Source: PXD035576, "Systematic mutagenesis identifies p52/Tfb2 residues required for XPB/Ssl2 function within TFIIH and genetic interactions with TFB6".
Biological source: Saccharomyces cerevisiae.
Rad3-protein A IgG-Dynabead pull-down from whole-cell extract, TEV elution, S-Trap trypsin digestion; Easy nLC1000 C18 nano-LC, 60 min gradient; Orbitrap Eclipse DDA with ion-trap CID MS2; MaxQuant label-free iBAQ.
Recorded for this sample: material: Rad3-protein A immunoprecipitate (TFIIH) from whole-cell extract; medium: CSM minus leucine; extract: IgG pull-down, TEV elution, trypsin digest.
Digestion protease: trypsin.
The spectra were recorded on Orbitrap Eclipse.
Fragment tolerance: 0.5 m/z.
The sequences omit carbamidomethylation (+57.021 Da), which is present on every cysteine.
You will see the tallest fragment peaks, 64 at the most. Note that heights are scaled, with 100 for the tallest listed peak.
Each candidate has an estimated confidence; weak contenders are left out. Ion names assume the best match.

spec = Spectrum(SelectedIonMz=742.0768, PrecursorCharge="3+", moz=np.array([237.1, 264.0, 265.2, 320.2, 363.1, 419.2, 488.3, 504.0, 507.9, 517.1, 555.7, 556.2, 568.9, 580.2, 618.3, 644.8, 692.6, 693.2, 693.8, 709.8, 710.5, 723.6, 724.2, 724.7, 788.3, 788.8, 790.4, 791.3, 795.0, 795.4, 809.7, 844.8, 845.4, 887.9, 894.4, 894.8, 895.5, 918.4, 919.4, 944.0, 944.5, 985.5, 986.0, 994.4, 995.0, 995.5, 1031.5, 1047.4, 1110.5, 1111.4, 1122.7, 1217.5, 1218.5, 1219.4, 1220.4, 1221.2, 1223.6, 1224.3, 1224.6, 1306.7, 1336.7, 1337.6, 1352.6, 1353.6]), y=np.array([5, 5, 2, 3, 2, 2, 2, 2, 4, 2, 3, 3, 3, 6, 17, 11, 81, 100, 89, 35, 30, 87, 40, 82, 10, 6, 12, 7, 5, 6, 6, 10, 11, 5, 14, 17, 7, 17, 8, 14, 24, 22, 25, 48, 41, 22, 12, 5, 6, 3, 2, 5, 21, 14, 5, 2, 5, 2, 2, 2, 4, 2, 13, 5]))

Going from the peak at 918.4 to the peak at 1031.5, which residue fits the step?
Between the peaks lies a gap of 113.1, matching leucine or isoleucine (L/I), for which the residue mass is 113.1.

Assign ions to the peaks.
y3 = 363.1; y6 = 618.3; y8 = 790.4; y9 = 918.4; y10 = 1031.5; y11^2 = 580.2; y15^2 = 788.3; y16^2 = 845.4; y17^2 = 894.8; y18^2 = 944.0; y19^2 = 994.4; b2 = 237.1; b12 = 1306.7; b17^2 = 887.9; y19-H2O^2 = 985.5; b3-H2O = 320.2; b15-H2O^2 = 795.0; y8 iso1 = 791.3; y9 iso1 = 919.4

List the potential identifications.
VHTVVLSTIDKLQATPASSEK [secure]

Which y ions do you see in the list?
y3, y6, y8, y9, y10, y11, y15, y16, y17, y18 and y19.

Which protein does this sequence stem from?
General transcription and DNA repair factor IIH subunit TFB1 (TFB1, P32776), residues 37 to 57.